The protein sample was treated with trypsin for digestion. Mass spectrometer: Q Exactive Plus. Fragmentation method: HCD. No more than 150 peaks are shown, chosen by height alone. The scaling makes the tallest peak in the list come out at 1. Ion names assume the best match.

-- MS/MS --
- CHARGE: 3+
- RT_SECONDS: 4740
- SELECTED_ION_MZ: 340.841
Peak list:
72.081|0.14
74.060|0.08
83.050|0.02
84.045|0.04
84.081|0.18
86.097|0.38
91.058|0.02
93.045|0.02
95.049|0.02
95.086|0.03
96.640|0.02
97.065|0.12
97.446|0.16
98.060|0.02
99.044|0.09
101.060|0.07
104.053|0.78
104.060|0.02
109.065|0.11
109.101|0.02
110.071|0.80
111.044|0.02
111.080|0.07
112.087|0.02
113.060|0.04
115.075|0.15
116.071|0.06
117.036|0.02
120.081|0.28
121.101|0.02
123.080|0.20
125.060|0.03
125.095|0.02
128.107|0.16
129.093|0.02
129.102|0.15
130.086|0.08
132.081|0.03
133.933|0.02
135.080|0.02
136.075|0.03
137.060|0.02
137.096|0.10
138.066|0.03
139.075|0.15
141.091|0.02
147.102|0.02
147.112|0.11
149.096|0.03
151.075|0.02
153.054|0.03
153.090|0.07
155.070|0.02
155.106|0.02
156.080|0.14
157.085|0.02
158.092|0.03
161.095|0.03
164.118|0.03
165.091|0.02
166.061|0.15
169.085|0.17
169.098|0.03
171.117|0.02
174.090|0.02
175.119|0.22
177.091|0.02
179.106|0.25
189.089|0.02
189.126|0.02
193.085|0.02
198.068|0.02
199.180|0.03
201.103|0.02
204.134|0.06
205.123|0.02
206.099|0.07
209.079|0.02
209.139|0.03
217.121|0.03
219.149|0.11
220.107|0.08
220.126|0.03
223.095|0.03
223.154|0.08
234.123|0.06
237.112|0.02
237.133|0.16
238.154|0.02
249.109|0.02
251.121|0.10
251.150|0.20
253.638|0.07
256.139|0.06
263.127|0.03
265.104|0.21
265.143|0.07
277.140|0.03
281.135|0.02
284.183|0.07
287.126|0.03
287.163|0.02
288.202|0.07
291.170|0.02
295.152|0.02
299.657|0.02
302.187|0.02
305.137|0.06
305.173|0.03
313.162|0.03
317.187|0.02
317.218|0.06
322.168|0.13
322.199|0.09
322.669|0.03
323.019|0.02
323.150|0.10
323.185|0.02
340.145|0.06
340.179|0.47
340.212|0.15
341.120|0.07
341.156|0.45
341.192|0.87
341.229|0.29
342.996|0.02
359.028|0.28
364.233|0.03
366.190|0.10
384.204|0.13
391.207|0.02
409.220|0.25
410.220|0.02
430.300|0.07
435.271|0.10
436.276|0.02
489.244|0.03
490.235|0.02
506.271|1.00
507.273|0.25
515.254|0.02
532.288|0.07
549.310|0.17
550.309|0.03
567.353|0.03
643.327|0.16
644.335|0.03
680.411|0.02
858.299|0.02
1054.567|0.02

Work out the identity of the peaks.
72.081 (immonium V), 104.053 (immonium M), 110.071 (immonium H), 112.087 (immonium R-NH3), 120.081 (immonium F), 158.092 (y1-NH3), 175.119 (y1), 251.121 (a2), 253.638 (y4(2+)), 313.162 (y5-H2O(2+)), 322.168 (y5(2+)), 322.669 (y5(2+) 13C), 384.204 (int. FVH), 391.207 (y3-H2O), 409.220 (y3), 410.220 (y3 13C), 489.244 (y4-NH3), 506.271 (y4), 507.273 (y4 13C), 643.327 (y5), 644.335 (y5 13C)

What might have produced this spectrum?
MFVHPSFR (0.95)

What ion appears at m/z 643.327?
The peak at m/z 643.327 is assigned to y5, which represents the last 5 residues (HPSFR), charge 1+.

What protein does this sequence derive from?
Protein TANC2 (Tanc2, A2A690), residues 761 to 768.

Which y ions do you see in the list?
y1, y3, y4 and y5.

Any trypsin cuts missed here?
The peptide contains none.